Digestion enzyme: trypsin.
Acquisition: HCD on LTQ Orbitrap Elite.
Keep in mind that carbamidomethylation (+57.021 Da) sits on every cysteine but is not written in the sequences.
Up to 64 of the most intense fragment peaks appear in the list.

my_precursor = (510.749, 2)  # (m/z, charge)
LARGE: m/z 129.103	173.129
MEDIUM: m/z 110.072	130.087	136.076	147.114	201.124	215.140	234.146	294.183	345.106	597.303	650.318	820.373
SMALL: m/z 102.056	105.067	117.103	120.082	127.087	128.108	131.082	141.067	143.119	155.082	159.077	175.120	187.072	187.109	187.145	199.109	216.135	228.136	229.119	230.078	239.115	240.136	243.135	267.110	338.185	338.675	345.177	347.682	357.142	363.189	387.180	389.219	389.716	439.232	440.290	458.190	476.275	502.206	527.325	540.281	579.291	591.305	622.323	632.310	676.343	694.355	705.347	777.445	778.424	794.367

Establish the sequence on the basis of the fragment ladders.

The precursor ion (m/z 510.749, charge 2+) has a neutral mass of 1019.483 Da.

y series (read from the C-terminus; start 19.018, water plus a proton):
y1 147.114: +128.096 = K
y2 234.146: +87.032 = S
y3 363.189: +129.043 = E
y4 476.275: +113.086 = L/I
y5 591.305: +115.030 = D
y6 705.347: +114.042 = N
y7 820.373: +115.026 = D
From the last y ion to the intact peptide (MH+): 200.12 = possibly L/I + S, or T + V

Together the steps give [200.12]DNDLESK, with each open stretch written as its mass. I and L are not distinguished.

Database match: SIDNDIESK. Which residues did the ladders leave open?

SI accounts for the 200.12 gap (calc. 200.116).
Peptide mass: 1019.477 Da (calculated).

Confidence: confident, 99%
Ions assigned: {"173.129": "a2", "129.103": "y1-H2O", "820.373": "y7", "147.114": "y1", "345.106": "int. DND", "234.146": "y2", "201.124": "b2", "130.087": "y1-NH3", "345.177": "y3-H2O", "363.189": "y3", "102.056": "immonium E", "705.347": "y6", "476.275": "y4", "458.190": "int. IDND", "216.135": "y2-H2O", "591.305": "y5"}